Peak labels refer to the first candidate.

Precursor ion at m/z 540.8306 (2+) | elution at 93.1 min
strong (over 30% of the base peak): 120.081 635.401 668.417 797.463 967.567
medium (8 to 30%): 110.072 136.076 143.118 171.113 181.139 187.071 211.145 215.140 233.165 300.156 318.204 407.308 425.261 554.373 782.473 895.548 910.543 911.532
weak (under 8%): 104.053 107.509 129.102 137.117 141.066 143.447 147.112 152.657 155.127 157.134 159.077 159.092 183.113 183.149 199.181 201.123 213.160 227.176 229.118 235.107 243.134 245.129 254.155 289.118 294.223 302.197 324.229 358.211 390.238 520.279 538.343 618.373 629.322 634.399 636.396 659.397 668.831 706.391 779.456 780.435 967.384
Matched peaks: 181.14 (y1 +R(+6.02)), 294.22 (y2 +L), 407.31 (y3 +L), 554.37 (y4 +F), 668.42 (y5 +N), 797.46 (y6 +E), 910.54 (y7 +L), 967.57 (y8 +G), 171.11 (b2 +IG), 779.46 (y6-H2O), 780.44 (y6-NH3), 143.12 (a2), 199.18 (int(LL-CO)), 215.14 (int(LE-CO)), 227.18 (int(LL)), 243.13 (int(LE)), 300.16 (int(GLE)), 120.08 (F immonium)
Interpretation: IGLENFLLR(+6.02) (almost certain)
Mods: a heavy SILAC label on R9
Precursor error: +2.9 ppm
Backbone bonds with an ion: 8 of 8
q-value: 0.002
Protein: Sorting nexin-4 (SNX4, O95219)
Location: 156-164
Precursor neutral mass: 1079.647 Da
Order taken from the database: none

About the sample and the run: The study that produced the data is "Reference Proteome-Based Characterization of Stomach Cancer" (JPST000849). Sample: Homo sapiens. Proteins were subjected to digestion with trypsin. Fragmentation by HCD; spectra measured on Q Exactive.